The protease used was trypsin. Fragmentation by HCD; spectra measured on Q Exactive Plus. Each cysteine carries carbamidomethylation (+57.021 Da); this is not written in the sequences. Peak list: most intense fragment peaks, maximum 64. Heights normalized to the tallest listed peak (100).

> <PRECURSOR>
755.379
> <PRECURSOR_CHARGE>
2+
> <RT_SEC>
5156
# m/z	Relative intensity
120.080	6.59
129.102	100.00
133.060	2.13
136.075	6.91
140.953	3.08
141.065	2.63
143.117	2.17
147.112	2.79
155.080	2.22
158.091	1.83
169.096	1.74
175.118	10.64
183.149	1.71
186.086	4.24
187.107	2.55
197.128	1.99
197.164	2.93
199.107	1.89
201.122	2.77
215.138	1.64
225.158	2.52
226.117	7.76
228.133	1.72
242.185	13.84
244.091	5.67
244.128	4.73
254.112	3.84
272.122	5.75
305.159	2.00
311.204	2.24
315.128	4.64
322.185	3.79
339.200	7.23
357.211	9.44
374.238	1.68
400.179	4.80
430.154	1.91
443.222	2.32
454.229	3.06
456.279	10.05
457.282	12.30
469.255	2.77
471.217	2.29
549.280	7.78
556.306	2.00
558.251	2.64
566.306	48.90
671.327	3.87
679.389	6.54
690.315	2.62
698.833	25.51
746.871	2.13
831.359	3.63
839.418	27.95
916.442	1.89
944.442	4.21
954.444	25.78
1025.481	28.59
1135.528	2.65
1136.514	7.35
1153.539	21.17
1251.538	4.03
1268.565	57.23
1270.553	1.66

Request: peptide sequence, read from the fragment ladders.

For precursor m/z 755.379 and charge 2+: neutral mass 1508.743 Da.

The y ions, taken from the C-terminus, build up from water plus a proton (19.018):
y1 175.118: +156.100 = R
y2 322.185: +147.067 = F
y3 469.255: +147.070 = F
y4 566.306: +97.051 = P
y5 679.389: +113.083 = L/I
y6 839.418: +160.029 = C(+57.02)
y7 954.444: +115.026 = D
y8 1025.481: +71.037 = A
y9 1153.539: +128.058 = Q
y10 1268.565: +115.026 = maybe D
Subtract the last y ion from the whole peptide (MH+): 241.19 = a mass that would fit K + L/I

The b ions, taken from the N-terminus, build up from a proton (1.007):
b2 242.185: +241.178 = a mass that would fit K + L/I
b3 357.211: +115.026 = maybe D
b5 556.306: +199.095 = a mass that would fit A + Q
b6 671.327: +115.021 = D
b7 831.359: +160.032 = C(+57.02)
b8 944.442: +113.083 = L/I

Together the steps give [gap 241.178][gap 115.026]QADCLPFFR, with each open stretch written as its mass. Mass does not tell L from I, so L stands for either.

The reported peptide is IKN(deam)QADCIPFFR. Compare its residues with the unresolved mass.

241.178 Da is IK, whose residues add up to 241.179.
115.026 Da is N(deam), whose residues add up to 115.027.
Peptide mass: 1508.745 Da (calculated).

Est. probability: 99%
Fragment matches:
120.080  imm(F)
158.091  y1-NH3+
175.118  y1+
225.158  b2-NH3+
242.185  b2+
244.091  internal-N(deam)Q
244.128  internal-KN(deam)
305.159  y2-NH3+
315.128  internal-N(deam)QA
322.185  y2+
339.200  b3-H2O+
357.211  b3+
430.154  internal-N(deam)QAD
443.222  internal-KN(deam)QA
469.255  y3+
549.280  y4-NH3+
556.306  b5+
566.306  y4+
671.327  b6+
679.389  y5+
690.315  y11-NH3++
698.833  y11++
831.359  b7+
839.418  y6+
944.442  b8+
954.444  y7+
1025.481  y8+
1135.528  y9-H2O+
1136.514  y9-NH3+
1153.539  y9+
1251.538  y10-NH3+
1268.565  y10+